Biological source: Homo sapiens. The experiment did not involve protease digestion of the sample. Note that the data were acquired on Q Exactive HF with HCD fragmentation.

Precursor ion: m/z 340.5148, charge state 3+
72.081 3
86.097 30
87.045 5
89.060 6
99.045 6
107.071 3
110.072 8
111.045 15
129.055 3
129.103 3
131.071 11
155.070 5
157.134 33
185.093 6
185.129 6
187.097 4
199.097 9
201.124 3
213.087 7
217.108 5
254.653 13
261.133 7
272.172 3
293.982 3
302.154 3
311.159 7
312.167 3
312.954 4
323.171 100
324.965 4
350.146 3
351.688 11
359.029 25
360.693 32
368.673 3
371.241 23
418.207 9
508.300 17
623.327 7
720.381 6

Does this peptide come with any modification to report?
No.

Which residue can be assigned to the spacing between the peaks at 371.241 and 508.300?
Taking the difference yields 137.059, in agreement with histidine (H), residue mass 137.059.

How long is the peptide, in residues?
Length: 9 residues.

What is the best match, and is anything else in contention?
ALDPDHPRV [0.99]

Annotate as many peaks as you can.
a2 = 157.134; y6++ = 360.693; Imm-L/I = 86.097; y3 = 371.241; y4 = 508.300; y4++ = 254.653; y6-H2O++ = 351.688; y7++ = 418.207; Imm-H = 110.072; y5 = 623.327; int DP = 213.087; int DP-CO = 185.093; b2 = 185.129; y6 = 720.381; Imm-V = 72.081; y5++ = 312.167; int PDH = 350.146

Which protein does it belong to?
Nephrocystin-3 (NPHP3, Q7Z494), residues 976 to 984.

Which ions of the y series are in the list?
y3, y4, y5, y6 and y7.

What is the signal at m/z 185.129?
The peak at m/z 185.129 is b2: the first 2 residues (AL), charge 1+.

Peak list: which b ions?
b2.